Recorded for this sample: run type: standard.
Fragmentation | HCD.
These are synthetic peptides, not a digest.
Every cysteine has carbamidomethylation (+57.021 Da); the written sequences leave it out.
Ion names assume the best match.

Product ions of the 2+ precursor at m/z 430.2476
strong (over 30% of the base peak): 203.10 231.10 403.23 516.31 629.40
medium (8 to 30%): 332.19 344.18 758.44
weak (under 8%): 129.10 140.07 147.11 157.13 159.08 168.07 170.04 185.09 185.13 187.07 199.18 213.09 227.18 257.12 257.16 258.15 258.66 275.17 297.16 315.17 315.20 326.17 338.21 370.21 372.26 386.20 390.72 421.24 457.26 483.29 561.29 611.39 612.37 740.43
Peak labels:
- 147.11: y1
- 275.17: y2
- 332.19: y3
- 403.23: y4
- 516.31: y5
- 258.66: y5^2
- 629.40: y6
- 315.20: y6^2
- 758.44: y7
- 231.10: b2
- 344.18: b3
- 457.26: b4
- 129.10: y1-18
- 257.16: y2-18
- 258.15: y2-17
- 315.17: y3-17
- 386.20: y4-17
- 612.37: y6-17
- 740.43: y7-18
- 213.09: b2-18
- 326.17: b3-18
- 203.10: a2
- 421.24: prec-18^2
- 157.13: internal LA-28
- 185.13: internal LA
- 199.18: internal LL-28
- 227.18: internal LL
- 257.12: internal AGQ
- 370.21: internal LAGQ
Rank 1: TELLAGQK, 0.99
Mods: none
Molecular formula: C37H66N10O13
Calculated mass: 858.4811 Da
Share of listed intensity explained: 91%
Backbone bonds with an ion: 7 of 7
Order not shown by the fragments: none